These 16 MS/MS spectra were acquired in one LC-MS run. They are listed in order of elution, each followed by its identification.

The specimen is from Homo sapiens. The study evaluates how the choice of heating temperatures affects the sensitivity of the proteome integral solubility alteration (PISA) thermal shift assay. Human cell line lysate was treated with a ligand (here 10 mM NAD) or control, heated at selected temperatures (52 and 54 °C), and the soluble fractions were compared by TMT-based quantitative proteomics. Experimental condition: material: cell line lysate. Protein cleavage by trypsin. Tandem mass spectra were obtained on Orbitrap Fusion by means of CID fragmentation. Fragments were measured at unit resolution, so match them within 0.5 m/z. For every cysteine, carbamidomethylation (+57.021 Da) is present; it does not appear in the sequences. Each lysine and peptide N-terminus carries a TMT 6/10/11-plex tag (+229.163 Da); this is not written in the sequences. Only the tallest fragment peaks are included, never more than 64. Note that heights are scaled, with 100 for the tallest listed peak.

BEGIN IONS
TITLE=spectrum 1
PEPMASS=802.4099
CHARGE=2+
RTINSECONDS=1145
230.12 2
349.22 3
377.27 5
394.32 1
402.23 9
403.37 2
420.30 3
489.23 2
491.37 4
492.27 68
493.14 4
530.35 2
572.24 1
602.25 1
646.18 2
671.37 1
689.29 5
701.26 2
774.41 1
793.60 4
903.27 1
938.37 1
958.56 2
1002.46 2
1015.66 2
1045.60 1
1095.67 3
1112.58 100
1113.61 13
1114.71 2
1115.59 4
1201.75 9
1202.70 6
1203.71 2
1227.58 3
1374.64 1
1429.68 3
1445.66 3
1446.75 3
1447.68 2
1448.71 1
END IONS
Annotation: y4 = 489.23, y6 +VL = 701.26, y9 +GPC = 1015.66, y10 +P = 1112.58, y11 +D = 1227.58, b1 +F = 377.27, b2 +D = 492.27, b7 = 1002.46, b8 +L = 1115.59, b11 +GQE = 1429.68, y10-NH3 = 1095.67, a1 = 349.22, parent-H2O++ = 793.60, b2 isotope = 493.14, y10 isotope = 1113.61
Ranked matches:
  FDPGPCVLGQER [confident]

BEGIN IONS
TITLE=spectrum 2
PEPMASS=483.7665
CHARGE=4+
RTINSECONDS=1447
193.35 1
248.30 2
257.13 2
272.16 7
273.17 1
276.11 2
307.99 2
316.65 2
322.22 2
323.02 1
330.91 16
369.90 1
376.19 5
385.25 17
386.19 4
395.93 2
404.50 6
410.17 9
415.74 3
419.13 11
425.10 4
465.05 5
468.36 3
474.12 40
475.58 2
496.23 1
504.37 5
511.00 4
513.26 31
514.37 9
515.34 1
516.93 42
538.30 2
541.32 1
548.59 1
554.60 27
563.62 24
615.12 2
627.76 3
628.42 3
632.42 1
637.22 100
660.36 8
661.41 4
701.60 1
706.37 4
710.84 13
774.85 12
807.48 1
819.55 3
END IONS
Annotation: y2 +PR = 272.16, y3 +L = 385.25, y4 +Q = 513.26, y4++ = 257.13, y5++ +F = 330.91, b8++ = 563.62, b9++ +F = 637.22, b10++ +F = 710.84, b10+++ = 474.12, b11++ +Q = 774.85, y4 isotope = 514.37
Ranked matches:
  RHPGFEATFFQLPR [confident]

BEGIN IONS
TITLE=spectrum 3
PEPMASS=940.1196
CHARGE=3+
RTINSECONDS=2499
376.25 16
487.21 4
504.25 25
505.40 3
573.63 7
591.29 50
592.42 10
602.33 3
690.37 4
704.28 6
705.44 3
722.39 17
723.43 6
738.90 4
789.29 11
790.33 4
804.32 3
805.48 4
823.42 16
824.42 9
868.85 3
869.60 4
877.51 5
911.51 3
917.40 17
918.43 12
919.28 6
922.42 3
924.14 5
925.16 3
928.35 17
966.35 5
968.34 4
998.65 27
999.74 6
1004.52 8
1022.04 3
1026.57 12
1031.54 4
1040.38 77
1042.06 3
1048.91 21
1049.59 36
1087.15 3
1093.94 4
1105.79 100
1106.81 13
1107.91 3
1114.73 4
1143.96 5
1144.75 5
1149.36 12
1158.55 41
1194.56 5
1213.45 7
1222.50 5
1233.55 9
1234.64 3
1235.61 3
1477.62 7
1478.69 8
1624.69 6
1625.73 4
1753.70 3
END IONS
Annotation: y1 +K = 376.25, y2 +Q = 504.25, y3 +S = 591.29, y4 +M = 722.39, y5 +T = 823.42, y8 +EEL = 1194.56, b3 +WCN = 690.37, b4 +V = 789.29, b5 +Q = 917.40, b6 +S = 1004.52, b8 +TQ = 1233.55, b10 +DE = 1477.62, b11 +F = 1624.69, b12 +E = 1753.70, b12++ = 877.51, b14++ +EL = 998.65, b15++ +T = 1048.91, y2-NH3 = 487.21, y4-H2O = 704.28, y5-H2O = 805.48, b16-H2O++ = 1105.79, b15-H2O++ or b15-NH3++ = 1040.38, b17-H2O++ or b17-NH3++ = 1149.36, y2 isotope = 505.40, y3 isotope = 592.42, y4 isotope = 723.43, b4 isotope = 790.33, y5 isotope = 824.42, b5 isotope = 918.43, b8 isotope = 1234.64, b10 isotope = 1478.69, b11 isotope = 1625.73
Ranked matches:
  WCNVQSTQDEFEELTMSQK [confident]

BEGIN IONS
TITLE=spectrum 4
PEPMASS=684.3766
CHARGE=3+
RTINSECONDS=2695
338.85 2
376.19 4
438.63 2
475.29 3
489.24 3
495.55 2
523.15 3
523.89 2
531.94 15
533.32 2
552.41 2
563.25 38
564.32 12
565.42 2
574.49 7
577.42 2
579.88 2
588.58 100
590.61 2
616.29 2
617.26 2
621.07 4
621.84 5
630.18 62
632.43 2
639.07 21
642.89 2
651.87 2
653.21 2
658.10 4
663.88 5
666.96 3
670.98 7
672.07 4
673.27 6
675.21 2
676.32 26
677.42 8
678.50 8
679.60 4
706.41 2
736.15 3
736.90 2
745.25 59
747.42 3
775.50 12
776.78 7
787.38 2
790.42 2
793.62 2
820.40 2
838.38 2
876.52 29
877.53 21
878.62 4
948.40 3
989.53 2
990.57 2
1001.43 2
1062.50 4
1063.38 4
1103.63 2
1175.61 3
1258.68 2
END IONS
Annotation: y5 = 563.25, y6 +I = 676.32, y7 +V = 775.50, y8 +T = 876.52, y8++ = 438.63, y9 +I = 989.53, y10 +N = 1103.63, y10++ = 552.41, y12++ +NQ = 673.27, b3 +SLF = 577.42, b4 +E = 706.41, b5 +N = 820.40, b6 +Q = 948.40, b7 +N = 1062.50, b7++ = 531.94, b8 +I = 1175.61, b8++ = 588.58, b9++ +T = 639.07, b11++ +VI = 745.25, b9-H2O = 1258.68, b9-H2O++ = 630.18, y5 isotope = 564.32, y6 isotope = 677.42, y8 isotope = 877.53
Ranked matches:
  SLFENQNITVIPSGFR [confident]

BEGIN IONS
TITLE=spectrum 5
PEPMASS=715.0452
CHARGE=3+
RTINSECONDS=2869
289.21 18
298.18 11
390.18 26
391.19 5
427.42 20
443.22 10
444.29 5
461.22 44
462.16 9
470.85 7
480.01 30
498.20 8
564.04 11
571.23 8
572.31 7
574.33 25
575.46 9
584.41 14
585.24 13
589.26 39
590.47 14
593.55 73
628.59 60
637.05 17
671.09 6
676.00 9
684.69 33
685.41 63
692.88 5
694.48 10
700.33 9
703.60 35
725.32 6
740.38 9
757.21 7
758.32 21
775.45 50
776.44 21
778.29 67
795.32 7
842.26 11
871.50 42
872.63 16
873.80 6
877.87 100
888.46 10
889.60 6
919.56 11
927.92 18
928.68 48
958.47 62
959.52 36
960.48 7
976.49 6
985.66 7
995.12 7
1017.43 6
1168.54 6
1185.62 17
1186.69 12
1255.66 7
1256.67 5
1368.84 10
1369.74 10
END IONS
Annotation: y2 +NR = 289.21, y3 +T = 390.18, y4 +A = 461.22, y5 +Q = 589.26, y6 +W = 775.45, y7 +L = 888.46, y8 +E = 1017.43, y10 +PA = 1185.62, y10++ = 593.55, y11++ +S = 637.05, b3 +VNM = 574.33, b6 +PSL = 871.50, b7 +S = 958.47, b9++ +PA = 564.04, b10 +E = 1255.66, b10++ = 628.59, b11 +L = 1368.84, b11++ = 684.69, b12++ +W = 778.29, b14++ +QA = 877.87, b15++ +T = 927.92, y5-H2O = 571.23, y10-NH3 = 1168.54, y10-H2O++ = 584.41, b5-H2O = 740.38, b11-H2O++ = 676.00, b2 or y4-H2O = 443.22, b5 or y6-NH3 = 758.32, y3 isotope = 391.19, y4 isotope = 462.16, b3 isotope = 575.46, y6 isotope = 776.44, b6 isotope = 872.63, y7 isotope = 889.60, b7 isotope = 959.52, y10 isotope = 1186.69, b10 isotope = 1256.67, b11 isotope = 1369.74
Ranked matches:
  VNMPSLSPAELWQATNR [confident]

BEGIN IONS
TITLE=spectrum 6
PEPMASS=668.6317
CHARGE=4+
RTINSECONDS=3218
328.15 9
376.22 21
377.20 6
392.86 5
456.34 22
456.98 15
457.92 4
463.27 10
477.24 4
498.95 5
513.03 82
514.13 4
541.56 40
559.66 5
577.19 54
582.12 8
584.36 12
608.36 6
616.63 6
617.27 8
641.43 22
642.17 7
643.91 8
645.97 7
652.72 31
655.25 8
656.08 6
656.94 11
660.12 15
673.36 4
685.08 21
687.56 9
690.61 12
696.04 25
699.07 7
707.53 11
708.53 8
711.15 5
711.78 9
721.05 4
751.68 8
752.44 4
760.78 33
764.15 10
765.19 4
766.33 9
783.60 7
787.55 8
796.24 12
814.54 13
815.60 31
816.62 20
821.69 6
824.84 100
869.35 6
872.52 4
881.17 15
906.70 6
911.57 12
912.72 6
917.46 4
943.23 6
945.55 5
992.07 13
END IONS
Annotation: y1 +K = 376.22, y2 +S = 463.27, y3 +N = 577.19, y7 = 917.46, y11++ = 652.72, y12++ +S = 696.04, y13++ +E = 760.78, y14++ +A = 796.24, y15++ +G = 824.84, y16++ +L = 881.17, b3 +QLL = 584.36, b4 +A = 655.25, b5 +Q = 783.60, b6 +Q = 911.57, b7++ +L = 513.03, b11++ = 685.08, y4-NH3 = 673.36, y15-H2O++ = 815.60, y1 isotope = 377.20, b6 isotope = 912.72
Ranked matches:
  QLLAQQLGAESADSIGAVLNSK [confident]

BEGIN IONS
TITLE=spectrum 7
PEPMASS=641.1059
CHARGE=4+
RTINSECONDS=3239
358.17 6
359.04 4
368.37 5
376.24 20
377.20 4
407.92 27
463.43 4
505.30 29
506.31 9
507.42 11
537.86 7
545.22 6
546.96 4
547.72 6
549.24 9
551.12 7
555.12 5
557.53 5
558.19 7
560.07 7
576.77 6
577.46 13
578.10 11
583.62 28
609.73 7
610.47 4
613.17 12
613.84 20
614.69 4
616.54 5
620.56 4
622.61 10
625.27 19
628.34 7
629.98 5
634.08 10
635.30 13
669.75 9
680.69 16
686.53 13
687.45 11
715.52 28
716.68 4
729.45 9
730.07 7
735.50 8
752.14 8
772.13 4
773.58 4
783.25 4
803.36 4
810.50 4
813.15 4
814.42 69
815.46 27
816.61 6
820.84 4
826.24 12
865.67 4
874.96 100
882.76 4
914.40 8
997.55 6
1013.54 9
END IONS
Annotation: y1 +K = 376.24, y2 +E = 505.30, y4 +TE = 735.50, y13++ = 826.24, y14++ +P = 874.96, b3 +GEE = 545.22, b6 +VAV = 814.42, y1 isotope = 377.20, y2 isotope = 506.31, b6 isotope = 815.46
Ranked matches:
  GEEVAVPPGLVGYVMVTEEK [probable]

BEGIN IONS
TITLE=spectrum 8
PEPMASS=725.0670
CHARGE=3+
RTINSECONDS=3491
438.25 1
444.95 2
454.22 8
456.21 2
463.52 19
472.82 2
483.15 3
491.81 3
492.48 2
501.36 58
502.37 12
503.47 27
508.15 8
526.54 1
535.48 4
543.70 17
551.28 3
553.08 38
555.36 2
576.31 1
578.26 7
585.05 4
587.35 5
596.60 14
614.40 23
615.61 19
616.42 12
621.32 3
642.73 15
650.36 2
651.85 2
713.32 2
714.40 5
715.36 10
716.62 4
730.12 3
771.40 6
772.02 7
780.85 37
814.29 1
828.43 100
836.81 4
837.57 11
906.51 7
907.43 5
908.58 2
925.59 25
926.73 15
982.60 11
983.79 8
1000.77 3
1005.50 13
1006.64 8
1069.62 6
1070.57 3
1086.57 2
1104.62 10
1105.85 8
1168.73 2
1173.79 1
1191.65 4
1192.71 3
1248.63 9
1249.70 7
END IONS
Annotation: y4 = 501.36, y5 +L = 614.40, y6 +T = 715.36, y7 +L = 828.43, y8 +P = 925.59, y8++ = 463.52, y9 +G = 982.60, y9++ = 491.81, y10 +S = 1069.62, y10++ = 535.48, y11 +V = 1168.73, y11++ = 585.05, b3 +FED = 621.32, b5 +VW = 906.51, b6 +V = 1005.50, b6++ = 503.47, b7 +V = 1104.62, b7++ = 553.08, b8 +S = 1191.65, b8++ = 596.60, b9 +G = 1248.63, b11++ +PL = 730.12, b12++ +T = 780.85, b8-H2O++ = 587.35, b12-H2O++ = 771.40, y4 isotope = 502.37, b5 isotope = 907.43, y8 isotope = 926.73, y9 isotope = 983.79, b6 isotope = 1006.64, y10 isotope = 1070.57, b8 isotope = 1192.71, b9 isotope = 1249.70
Ranked matches:
  FEDVWVVSGPLTLPQTR [confident]

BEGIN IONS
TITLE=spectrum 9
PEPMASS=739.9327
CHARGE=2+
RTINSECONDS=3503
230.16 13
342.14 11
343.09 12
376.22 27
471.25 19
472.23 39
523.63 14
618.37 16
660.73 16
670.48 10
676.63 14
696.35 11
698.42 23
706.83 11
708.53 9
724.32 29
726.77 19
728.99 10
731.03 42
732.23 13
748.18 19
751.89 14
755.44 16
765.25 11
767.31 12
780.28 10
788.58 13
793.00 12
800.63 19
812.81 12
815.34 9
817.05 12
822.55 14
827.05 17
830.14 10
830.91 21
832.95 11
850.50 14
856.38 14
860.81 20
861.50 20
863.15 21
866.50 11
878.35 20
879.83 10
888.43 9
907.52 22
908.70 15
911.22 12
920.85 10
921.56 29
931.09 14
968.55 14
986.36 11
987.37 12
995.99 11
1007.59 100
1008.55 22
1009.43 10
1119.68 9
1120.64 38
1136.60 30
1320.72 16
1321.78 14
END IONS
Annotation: y4 = 472.23, y7 +LFE = 861.50, y8 +F = 1008.55, y9 +Q = 1136.60, b1 +L = 343.09, b2 +Q = 471.25, b3 +F = 618.37, b6 +LFE = 1007.59, b7 +L = 1120.64, y3-NH3 = 342.14, a5 = 850.50, parent-H2O++ = 731.03, y8 isotope = 1009.43
Ranked matches:
  LQFLFELPSR [confident]

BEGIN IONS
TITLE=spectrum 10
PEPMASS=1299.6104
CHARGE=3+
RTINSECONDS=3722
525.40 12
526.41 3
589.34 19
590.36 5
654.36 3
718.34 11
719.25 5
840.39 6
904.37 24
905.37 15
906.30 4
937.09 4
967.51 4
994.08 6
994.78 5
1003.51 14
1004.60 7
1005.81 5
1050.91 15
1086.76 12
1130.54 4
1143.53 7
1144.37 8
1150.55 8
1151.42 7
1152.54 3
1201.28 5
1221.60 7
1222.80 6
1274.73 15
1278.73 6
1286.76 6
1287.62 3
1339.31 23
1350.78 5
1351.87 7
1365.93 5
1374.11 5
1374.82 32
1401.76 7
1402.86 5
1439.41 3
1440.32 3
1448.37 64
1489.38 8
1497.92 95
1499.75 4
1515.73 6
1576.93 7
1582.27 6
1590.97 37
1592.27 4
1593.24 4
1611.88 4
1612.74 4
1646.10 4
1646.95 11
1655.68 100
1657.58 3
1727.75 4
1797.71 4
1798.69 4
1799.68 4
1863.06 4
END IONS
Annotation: y5 = 589.34, y6 +E = 718.34, y7 +W = 904.37, y8 +V = 1003.51, y9 +F = 1150.55, y10 +A = 1221.60, y11 +E = 1350.78, y15 = 1797.71, b7 = 967.51, b8 +Y = 1130.54, b10 +GV = 1286.76, b11 +D = 1401.76, b16++ = 994.08, b17++ +I = 1050.91, b19++ +AD = 1143.53, b23++ = 1374.11, y5 isotope = 590.36, y6 isotope = 719.25, y7 isotope = 905.37, y8 isotope = 1004.60, b10 isotope = 1287.62, b11 isotope = 1402.86, y15 isotope = 1798.69
Ranked matches:
  HAQGGTWYGVDINNEDIADNFEAFVWEPAM[Oxidation]VR [probable]

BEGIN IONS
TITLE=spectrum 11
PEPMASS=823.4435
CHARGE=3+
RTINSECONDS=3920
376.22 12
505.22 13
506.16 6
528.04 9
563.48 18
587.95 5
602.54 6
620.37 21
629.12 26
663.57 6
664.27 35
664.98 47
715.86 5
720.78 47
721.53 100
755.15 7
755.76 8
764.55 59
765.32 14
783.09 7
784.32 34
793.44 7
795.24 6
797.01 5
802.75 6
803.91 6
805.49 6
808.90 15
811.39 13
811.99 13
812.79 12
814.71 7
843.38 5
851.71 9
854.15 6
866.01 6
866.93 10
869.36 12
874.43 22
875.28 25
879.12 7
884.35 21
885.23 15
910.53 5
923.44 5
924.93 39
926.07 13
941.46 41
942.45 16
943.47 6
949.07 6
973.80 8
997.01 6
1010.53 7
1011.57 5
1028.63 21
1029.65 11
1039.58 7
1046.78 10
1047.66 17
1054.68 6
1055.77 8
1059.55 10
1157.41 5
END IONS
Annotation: y1 +K = 376.22, y2 +E = 505.22, y3 +D = 620.37, y5 +YT = 884.35, y6 +G = 941.46, y7 +S = 1028.63, b8 = 1054.68, b9++ +A = 563.48, b11++ +MA = 664.27, b12++ +L = 720.78, b13++ +S = 764.55, b15++ +GY = 874.43, b16++ +T = 924.93, y6-H2O = 923.44, y7-H2O = 1010.53, b10++ or b4 = 629.12, y6 isotope = 942.45, y7-H2O isotope = 1011.57, y7 isotope = 1029.65
Ranked matches:
  GDLNLNVVAMALSGYTDEK [confident]

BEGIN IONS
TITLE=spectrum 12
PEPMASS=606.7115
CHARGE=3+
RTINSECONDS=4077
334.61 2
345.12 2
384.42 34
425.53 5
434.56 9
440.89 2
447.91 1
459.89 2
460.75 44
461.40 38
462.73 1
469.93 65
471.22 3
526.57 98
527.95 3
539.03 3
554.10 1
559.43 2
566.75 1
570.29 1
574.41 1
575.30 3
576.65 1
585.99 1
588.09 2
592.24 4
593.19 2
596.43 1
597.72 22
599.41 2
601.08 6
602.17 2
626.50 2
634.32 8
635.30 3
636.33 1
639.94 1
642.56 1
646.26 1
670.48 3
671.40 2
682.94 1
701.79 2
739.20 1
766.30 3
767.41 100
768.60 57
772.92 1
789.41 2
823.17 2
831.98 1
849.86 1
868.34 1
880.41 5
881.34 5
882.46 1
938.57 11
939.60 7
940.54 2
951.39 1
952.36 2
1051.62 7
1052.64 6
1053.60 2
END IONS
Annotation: y5 = 670.48, y6 +P = 767.41, y6++ = 384.42, y7 +L = 880.41, y7++ = 440.89, b5 = 766.30, b6++ +T = 434.56, b7 +A = 938.57, b7++ = 469.93, b8 +L = 1051.62, b8++ = 526.57, b7-H2O++ = 460.75, y5 isotope = 671.40, y6 isotope = 768.60, b7 isotope = 939.60
Ranked matches:
  INLPVTALPPLWVR [confident]

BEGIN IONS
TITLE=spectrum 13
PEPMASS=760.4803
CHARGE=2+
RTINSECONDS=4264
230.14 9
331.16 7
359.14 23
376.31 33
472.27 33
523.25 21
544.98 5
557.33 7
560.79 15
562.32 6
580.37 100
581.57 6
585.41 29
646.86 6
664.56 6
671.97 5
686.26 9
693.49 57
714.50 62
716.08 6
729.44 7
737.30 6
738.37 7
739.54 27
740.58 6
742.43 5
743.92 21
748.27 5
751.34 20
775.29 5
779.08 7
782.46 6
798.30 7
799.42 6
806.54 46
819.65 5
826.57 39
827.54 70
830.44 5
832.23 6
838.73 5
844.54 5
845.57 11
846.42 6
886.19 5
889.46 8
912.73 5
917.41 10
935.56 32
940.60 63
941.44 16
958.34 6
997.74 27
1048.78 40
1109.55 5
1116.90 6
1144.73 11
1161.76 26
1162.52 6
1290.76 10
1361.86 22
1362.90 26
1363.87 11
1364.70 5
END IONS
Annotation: y1 +K = 376.31, y2 +F = 523.25, y3 +G = 580.37, y4 +L = 693.49, y5 +L = 806.54, y6 +E = 935.56, y7 +L = 1048.78, y8 +L = 1161.76, b1 +E = 359.14, b2 +L = 472.27, b3 +L = 585.41, b4 +E = 714.50, b5 +L = 827.54, b6 +L = 940.60, b7 +G = 997.74, b8 +F = 1144.73, y3-H2O = 562.32, a1 = 331.16, a3 = 557.33, parent-H2O++ = 751.34, b6 isotope = 941.44
Ranked matches:
  ELLELLGFK [confident]

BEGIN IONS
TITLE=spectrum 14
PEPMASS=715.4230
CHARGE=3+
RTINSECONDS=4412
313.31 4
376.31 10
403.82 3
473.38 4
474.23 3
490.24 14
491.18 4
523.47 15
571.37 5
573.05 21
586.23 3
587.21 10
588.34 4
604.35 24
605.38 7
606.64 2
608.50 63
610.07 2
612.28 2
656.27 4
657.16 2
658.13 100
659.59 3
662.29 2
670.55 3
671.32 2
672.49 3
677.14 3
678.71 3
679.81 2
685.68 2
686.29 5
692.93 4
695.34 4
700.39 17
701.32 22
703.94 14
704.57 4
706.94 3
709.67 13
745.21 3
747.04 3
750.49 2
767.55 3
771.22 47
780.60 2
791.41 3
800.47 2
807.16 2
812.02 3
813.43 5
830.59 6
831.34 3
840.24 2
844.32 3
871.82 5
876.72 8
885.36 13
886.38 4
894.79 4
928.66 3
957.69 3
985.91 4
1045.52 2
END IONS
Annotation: y1 +K = 376.31, y2 +N = 490.24, y3 +N = 604.35, y5 +LL = 830.59, y11++ = 701.32, b9 = 1045.52, b9++ = 523.47, b10++ +V = 573.05, b11++ +A = 608.50, b12++ +V = 658.13, b14++ +LL = 771.22, y3-NH3 = 587.21, y4-NH3 = 700.39, b16++ or y16-NH3++ = 885.36, parent-H2O+++ = 709.67, y2 isotope = 491.18, y3-NH3 isotope = 588.34, y3 isotope = 605.38
Ranked matches:
  EISGGAMAVVAVLLNNK [probable]

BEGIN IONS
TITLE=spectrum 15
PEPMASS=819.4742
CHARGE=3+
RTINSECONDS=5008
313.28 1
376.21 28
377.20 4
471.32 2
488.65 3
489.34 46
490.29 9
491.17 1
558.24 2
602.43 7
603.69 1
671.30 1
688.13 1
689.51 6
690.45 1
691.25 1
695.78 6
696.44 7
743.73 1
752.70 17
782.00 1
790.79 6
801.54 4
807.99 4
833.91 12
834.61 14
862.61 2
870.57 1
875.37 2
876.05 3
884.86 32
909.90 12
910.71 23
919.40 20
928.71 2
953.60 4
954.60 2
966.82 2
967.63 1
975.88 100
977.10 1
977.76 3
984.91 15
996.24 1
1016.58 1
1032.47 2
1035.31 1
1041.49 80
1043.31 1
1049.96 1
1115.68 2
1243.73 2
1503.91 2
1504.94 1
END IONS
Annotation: y1 +K = 376.21, y2 +L = 489.34, y3 +L = 602.43, y4 +S = 689.51, y6 +YT = 953.60, b5 = 801.54, b7 +SQ = 1016.58, b9 +VQ = 1243.73, b10++ +F = 695.78, b11 +L = 1503.91, b11++ = 752.70, b12++ +Y = 833.91, b15++ +TSL = 984.91, b16++ +L = 1041.49, y2-H2O = 471.32, b15-H2O++ = 975.88, b13++ or y13++ = 884.86, b14-H2O++ or b14-NH3++ = 919.40, y1 isotope = 377.20, y2 isotope = 490.29, y4 isotope = 690.45, y6 isotope = 954.60, b11 isotope = 1504.94
Ranked matches:
  SEELLSQVQFLYTSLLK [confident]

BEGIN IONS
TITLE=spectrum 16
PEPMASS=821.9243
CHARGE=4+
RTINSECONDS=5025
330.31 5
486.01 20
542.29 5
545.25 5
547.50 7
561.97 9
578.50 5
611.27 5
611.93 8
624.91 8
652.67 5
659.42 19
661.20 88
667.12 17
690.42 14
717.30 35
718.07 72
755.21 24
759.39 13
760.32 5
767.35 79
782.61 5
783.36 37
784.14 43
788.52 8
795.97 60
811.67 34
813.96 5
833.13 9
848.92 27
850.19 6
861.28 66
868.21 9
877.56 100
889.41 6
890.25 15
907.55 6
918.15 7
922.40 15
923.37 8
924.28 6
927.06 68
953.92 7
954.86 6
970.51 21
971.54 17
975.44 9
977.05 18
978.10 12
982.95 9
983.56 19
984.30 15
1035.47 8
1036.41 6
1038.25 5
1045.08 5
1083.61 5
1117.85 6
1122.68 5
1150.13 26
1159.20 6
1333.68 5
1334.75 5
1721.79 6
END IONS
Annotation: y4 = 545.25, y6 +DV = 759.39, y7 +Y = 922.40, y8 +L = 1035.47, y11++ +PTV = 667.12, y13++ +MT = 783.36, y14++ +M = 848.92, y17++ +IVG = 982.95, b14++ = 861.28, b16++ +MT = 977.05, y15-H2O++ = 868.21, y12++ or b11++ = 717.30, y6 isotope = 760.32, y7 isotope = 923.37, y8 isotope = 1036.41
Ranked matches:
  SELSGNFEQVIVGMMTPTVLYDVQELR [probable]